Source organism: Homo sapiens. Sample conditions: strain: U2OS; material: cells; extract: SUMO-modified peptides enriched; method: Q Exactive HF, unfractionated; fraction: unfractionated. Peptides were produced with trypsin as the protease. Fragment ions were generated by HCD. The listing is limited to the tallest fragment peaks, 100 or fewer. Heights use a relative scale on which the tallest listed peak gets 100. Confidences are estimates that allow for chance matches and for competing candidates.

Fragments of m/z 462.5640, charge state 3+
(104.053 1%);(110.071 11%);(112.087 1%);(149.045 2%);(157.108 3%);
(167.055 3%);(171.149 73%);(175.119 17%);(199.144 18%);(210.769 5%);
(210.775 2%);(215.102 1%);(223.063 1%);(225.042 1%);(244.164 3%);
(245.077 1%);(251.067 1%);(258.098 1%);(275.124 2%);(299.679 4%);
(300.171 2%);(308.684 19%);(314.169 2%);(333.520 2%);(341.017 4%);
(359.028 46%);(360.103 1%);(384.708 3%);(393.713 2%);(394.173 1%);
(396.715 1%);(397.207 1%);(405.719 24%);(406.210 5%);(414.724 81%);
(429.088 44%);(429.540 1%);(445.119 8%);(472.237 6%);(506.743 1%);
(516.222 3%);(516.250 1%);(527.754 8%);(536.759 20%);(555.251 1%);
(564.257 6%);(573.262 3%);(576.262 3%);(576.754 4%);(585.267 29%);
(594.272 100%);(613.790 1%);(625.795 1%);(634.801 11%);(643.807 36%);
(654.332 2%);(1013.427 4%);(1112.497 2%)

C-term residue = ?
Arginine (R).

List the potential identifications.
VVDEDPDERRR
Match probability: 99%

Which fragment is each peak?
175.119 y1+, 244.164 y3++, 308.684 y4++, 414.724 y6++, 472.237 y7++, 536.759 y8++, 594.272 y9++, 643.807 y10++, 429.540 y10+++, 199.144 b2+, 314.169 b3+, 157.108 y1-H2O+, 299.679 y4-H2O++, 300.171 y4-NH3++, 405.719 y6-H2O++, 406.210 y6-NH3++, 527.754 y8-H2O++, 585.267 y9-H2O++, 634.801 y10-H2O++, 171.149 a2+, 215.102 int VD, 245.077 int DE, 360.103 int DED, 654.332 int PDERR, 112.087 imm R-NH3